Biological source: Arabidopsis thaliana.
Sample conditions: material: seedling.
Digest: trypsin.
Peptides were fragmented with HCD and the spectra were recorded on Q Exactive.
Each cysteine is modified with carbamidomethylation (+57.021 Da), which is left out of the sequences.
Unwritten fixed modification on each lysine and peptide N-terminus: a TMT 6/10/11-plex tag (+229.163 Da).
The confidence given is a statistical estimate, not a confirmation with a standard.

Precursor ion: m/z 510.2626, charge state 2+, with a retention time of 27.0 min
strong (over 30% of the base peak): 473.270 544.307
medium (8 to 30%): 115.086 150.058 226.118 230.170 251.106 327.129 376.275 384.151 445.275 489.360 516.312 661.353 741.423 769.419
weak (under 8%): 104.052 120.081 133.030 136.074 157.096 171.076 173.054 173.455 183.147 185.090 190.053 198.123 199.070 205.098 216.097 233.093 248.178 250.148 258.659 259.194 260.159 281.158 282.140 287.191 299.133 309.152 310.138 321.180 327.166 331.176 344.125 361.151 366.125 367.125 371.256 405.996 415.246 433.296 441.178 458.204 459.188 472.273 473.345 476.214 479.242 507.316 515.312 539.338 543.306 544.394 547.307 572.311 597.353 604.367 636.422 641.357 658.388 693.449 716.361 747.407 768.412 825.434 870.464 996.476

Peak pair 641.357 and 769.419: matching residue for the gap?
The gap amounts to 128.062; the matching residue is glutamine (Q) at residue mass 128.059.

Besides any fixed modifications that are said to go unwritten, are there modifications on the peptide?
No modification to report.

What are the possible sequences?
GWAPQTM (near certain, 98%)

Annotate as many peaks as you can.
104.05 [imm(M)]; 150.06 [y1+]; 198.12 [int. PQ-CO]; 226.12 [int. PQ]; 230.17 [cleaved tag]; 233.09 [y2-H2O+]; 251.11 [y2+]; 259.19 [a1+]; 287.19 [b1+]; 309.15 [int. PQT-H2O]; 327.17 [int. PQT]; 361.15 [y3-H2O+]; 445.28 [a2+]; 458.20 [y4-H2O+]; 459.19 [y4-NH3+]; 473.27 [b2+]; 476.21 [y4+]; 516.31 [a3+]; 544.31 [b3+]; 641.36 [b4+]; 741.42 [a5+]; 769.42 [b5+]; 870.46 [b6+]

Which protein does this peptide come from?
Flavonol 7-O-rhamnosyltransferase (UGT89C1, Q9LNE6), residues 313 to 319; it is shared, with other genes numbering 3.

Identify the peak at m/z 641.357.
The m/z 641.357 peak is b4+, meaning the first 4 residues (GWAP), charge 1+.